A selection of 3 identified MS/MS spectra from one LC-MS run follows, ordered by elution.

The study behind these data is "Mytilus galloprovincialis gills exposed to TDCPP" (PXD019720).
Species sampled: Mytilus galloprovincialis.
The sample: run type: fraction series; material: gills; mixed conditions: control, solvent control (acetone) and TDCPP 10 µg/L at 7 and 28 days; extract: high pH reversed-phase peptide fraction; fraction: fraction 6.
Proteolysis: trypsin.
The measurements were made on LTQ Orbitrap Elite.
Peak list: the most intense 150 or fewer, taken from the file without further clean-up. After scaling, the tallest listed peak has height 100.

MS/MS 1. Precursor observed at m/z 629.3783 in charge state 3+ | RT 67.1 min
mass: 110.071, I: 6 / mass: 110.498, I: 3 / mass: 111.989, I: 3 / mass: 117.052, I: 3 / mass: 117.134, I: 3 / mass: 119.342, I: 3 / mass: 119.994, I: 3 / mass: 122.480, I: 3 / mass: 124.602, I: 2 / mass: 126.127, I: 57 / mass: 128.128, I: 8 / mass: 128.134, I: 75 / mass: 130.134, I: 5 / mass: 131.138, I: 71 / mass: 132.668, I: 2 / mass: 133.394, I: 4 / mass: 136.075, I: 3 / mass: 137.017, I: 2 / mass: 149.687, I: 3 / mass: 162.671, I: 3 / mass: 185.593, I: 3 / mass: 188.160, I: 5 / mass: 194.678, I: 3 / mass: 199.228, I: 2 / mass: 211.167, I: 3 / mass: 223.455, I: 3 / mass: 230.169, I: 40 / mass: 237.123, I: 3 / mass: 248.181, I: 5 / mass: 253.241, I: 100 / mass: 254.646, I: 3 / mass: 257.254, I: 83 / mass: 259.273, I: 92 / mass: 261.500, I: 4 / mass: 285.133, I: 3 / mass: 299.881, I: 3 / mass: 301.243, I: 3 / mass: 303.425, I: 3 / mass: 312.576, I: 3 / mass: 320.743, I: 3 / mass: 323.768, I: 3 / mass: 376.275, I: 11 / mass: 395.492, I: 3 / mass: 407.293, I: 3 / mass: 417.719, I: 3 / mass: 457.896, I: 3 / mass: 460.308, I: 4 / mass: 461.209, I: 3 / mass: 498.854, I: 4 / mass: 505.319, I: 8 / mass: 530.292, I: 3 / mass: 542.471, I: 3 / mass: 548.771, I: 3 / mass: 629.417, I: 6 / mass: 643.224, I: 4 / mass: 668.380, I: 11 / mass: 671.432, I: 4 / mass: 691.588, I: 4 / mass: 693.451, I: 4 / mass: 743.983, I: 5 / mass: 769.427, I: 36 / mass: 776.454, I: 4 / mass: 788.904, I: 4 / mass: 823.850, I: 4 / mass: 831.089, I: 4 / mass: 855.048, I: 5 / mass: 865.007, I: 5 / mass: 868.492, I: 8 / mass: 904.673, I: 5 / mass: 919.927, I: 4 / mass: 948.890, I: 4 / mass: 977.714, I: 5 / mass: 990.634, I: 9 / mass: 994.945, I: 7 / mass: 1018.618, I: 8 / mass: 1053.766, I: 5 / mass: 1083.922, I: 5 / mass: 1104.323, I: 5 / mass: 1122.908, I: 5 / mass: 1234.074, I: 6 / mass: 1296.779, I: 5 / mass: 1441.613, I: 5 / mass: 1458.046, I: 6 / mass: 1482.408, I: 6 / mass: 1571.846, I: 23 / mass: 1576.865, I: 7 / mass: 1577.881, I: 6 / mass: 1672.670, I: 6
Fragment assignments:
mz,ion
126.127,reporter ion
128.128,reporter ion
128.134,reporter ion
130.134,reporter ion
131.138,reporter ion
136.075,imm Y
230.169,whole tag
376.275,y1
505.319,y2
668.380,y3
769.427,y4
868.492,y5
990.634,a5
1018.618,b5
Candidate peptides: {"[TMT6plex]-TK[TMT6plex]TQTVTYEK[TMT6plex]": 0.90}

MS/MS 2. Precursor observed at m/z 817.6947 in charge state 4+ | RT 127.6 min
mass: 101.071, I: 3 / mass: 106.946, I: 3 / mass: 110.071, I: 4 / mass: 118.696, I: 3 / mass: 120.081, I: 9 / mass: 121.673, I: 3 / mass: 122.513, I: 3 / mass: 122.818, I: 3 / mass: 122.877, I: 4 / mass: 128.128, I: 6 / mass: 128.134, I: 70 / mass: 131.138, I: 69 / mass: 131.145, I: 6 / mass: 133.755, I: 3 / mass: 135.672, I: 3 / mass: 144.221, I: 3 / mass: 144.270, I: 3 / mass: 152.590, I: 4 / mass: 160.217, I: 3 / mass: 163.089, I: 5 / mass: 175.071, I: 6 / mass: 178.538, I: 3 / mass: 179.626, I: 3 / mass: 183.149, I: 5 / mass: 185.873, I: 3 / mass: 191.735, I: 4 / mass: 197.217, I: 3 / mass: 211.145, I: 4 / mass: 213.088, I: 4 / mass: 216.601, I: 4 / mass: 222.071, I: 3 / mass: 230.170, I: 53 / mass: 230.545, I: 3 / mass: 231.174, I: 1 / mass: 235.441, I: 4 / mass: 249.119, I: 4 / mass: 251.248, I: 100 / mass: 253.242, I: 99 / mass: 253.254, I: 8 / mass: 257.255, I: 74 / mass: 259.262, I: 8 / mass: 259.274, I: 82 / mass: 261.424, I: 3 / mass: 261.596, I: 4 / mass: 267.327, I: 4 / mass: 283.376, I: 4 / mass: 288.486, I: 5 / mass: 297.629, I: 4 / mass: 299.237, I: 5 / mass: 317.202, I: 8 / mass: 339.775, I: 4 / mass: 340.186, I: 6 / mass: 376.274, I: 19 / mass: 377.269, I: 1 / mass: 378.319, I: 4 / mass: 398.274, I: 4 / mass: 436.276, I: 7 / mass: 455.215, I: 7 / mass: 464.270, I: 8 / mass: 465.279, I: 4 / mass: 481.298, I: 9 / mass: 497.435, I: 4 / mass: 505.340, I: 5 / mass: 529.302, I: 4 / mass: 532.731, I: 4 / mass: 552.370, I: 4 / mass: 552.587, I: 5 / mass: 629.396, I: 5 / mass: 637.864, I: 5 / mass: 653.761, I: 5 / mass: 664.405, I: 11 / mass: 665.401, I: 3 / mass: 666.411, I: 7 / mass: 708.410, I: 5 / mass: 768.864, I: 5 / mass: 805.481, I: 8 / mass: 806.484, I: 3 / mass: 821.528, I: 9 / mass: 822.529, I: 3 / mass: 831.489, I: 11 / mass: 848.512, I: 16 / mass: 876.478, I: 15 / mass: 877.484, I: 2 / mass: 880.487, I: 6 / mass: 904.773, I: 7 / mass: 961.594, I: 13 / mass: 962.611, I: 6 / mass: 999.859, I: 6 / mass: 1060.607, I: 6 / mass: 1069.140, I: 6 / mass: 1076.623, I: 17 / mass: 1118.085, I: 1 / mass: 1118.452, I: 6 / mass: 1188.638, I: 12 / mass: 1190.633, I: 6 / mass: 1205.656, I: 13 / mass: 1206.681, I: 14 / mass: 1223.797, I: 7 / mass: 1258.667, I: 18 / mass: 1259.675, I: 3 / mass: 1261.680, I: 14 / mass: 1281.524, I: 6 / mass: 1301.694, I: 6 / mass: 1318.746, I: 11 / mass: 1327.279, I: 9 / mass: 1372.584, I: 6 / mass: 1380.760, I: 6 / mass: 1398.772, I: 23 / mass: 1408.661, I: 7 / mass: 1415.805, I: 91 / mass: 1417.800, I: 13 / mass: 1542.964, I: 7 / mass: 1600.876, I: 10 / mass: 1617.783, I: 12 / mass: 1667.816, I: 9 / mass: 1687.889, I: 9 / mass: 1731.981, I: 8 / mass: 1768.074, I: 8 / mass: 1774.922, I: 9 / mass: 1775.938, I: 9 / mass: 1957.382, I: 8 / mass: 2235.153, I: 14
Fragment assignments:
mz,ion
101.071,imm Q
120.081,imm F
128.128,reporter ion
128.134,reporter ion
131.138,reporter ion
131.145,reporter ion
230.170,whole tag
231.174,whole tag M+1
317.202,b1
340.186,int(PLE)
376.274,y1
436.276,a2
455.215,int(PLED)
464.270,b2
481.298,y6^2
629.396,y3-NH3
708.410,y10^2
821.528,b3
822.529,b3 M+1
831.489,y5-NH3
848.512,y5
961.594,y6
1076.623,y7
1118.085,y18^2
1188.638,y8-NH3
1205.656,y8
1258.667,b7-NH3
1259.675,b7-NH3 M+1
1318.746,y9
1398.772,y10-NH3
1415.805,y10
1600.876,y12
1687.889,y13
1774.922,y14
1775.938,y14 M+1
2235.153,y18
Candidate peptides: {"[TMT6plex]-SFK[TMT6plex]PDNQAFSSGQPLEDLTTNRK[TMT6plex]": 0.99}

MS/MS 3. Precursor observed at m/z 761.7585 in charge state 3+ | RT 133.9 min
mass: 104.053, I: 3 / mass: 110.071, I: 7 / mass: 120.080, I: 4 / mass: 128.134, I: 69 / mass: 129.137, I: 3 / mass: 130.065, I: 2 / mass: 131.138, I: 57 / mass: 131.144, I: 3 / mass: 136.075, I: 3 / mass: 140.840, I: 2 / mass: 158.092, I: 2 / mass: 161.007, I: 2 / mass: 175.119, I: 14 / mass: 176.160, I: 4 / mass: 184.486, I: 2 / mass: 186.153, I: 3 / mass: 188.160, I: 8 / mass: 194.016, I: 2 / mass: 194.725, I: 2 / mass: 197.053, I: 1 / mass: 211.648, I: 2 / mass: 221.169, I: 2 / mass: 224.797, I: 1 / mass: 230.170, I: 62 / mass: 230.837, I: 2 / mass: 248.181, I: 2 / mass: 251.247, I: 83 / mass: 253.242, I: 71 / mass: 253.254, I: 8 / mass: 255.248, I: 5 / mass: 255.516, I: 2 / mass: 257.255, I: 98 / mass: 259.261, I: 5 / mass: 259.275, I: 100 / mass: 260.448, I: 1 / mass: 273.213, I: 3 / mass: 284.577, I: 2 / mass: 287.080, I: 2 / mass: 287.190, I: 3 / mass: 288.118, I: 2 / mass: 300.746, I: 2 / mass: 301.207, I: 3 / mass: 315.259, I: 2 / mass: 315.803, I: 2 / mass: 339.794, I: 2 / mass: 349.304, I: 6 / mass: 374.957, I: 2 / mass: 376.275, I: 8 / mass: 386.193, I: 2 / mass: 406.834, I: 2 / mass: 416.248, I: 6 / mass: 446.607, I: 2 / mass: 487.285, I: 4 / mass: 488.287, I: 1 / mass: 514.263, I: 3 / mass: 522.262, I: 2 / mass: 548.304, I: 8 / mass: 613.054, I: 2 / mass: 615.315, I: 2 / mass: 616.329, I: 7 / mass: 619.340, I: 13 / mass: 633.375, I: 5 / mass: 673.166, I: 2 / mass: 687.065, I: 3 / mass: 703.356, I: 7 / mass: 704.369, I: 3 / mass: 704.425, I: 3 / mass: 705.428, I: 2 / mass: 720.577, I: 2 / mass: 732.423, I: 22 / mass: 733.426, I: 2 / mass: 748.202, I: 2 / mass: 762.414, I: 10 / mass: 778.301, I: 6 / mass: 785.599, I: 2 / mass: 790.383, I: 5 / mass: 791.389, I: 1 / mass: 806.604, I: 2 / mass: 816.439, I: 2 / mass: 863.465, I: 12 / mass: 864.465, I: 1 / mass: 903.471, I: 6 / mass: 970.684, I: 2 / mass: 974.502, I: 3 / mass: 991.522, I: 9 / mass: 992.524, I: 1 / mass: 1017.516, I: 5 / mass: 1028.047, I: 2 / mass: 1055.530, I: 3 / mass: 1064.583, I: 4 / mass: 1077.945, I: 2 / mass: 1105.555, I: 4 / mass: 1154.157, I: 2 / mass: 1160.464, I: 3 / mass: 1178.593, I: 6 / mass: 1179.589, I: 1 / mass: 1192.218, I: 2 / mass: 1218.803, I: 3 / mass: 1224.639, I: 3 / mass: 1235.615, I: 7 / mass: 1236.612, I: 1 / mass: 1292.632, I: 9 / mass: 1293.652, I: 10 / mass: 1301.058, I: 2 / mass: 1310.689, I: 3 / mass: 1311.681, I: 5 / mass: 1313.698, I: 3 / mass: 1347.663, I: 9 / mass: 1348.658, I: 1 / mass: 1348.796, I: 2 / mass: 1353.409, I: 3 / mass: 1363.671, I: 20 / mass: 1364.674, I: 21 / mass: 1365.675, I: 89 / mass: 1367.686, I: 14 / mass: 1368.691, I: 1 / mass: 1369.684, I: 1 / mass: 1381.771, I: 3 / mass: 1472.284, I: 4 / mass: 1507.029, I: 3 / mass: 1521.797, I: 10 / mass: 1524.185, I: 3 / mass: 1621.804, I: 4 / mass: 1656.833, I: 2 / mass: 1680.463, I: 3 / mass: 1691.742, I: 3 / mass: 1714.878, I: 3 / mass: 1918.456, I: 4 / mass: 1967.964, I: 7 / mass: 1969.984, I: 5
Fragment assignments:
mz,ion
120.080,imm F
128.134,reporter ion
129.137,reporter ion
131.138,reporter ion
131.144,reporter ion
230.170,whole tag
376.275,y1
416.248,b1
487.285,b2
488.287,b2 M+1
616.329,b3
633.375,y3
703.356,b4
816.439,b5
903.471,b6
1017.516,b7
Candidate peptides: {"[TMT6plex]-WAESISNFK[TMT6plex]EQEK[TMT6plex]": 0.90}